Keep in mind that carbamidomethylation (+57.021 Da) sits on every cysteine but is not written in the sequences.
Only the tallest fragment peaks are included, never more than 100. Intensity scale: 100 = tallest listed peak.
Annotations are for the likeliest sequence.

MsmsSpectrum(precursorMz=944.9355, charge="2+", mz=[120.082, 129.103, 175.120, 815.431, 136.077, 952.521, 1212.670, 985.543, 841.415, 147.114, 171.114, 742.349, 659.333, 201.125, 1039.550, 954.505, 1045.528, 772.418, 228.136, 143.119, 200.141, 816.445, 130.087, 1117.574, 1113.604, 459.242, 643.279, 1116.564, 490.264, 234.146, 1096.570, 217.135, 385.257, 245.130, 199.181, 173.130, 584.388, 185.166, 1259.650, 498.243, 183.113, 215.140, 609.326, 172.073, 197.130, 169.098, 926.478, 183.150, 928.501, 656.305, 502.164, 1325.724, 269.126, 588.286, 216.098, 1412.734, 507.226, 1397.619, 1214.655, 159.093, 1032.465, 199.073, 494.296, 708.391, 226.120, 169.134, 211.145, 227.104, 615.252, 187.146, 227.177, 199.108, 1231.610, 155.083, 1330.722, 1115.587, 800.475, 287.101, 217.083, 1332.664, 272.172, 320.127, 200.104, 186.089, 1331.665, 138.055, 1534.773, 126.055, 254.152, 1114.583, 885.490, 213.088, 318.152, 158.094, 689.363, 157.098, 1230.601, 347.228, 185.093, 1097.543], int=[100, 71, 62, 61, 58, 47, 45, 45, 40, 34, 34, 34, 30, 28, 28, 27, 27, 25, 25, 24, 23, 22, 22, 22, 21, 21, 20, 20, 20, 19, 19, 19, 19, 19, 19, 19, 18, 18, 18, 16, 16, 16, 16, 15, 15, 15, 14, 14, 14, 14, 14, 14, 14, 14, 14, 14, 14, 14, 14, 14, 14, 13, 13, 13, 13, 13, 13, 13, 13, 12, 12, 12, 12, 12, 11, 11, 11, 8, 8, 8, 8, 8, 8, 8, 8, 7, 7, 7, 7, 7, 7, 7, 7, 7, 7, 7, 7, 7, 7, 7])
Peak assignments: y1 +K 147.114 | y2 +S 234.146 | y3 +L 347.228 | y4 +F 494.296 | y5 +D 609.326 | y6 +V 708.391 | y8 +PF 952.521 | y9 +S 1039.550 | b2 +IS 201.125 | y1-H2O 129.103 | y1-NH3 130.087 | b2-H2O 183.113 | a2 173.130 | imm F 120.082
Peptide candidates:
* ISEEDM(ox)ESPFVDFLSK - firm, 99%
PTMs: oxidation on M6
Chemical formula: C83H125N17O31S
Share of listed intensity explained: 23%
Cleavages seen: 9 of 15
Measured neutral mass: 1887.856 Da
Stretches of unproven order: I1-S2, E3-E7, P9-F10

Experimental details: Sampled organism(s): Arabidopsis thaliana. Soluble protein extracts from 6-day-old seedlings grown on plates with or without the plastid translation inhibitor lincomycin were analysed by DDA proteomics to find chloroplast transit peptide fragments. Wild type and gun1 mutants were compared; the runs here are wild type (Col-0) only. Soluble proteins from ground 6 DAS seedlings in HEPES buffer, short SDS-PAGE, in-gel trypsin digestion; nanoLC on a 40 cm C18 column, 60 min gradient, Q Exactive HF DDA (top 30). The sample: strain: Col-0; genotype: wild type; material: seedlings (cotyledons); treatment: lincomycin; time: 6 days after sowing; extract: soluble protein fraction. Digestion: trypsin.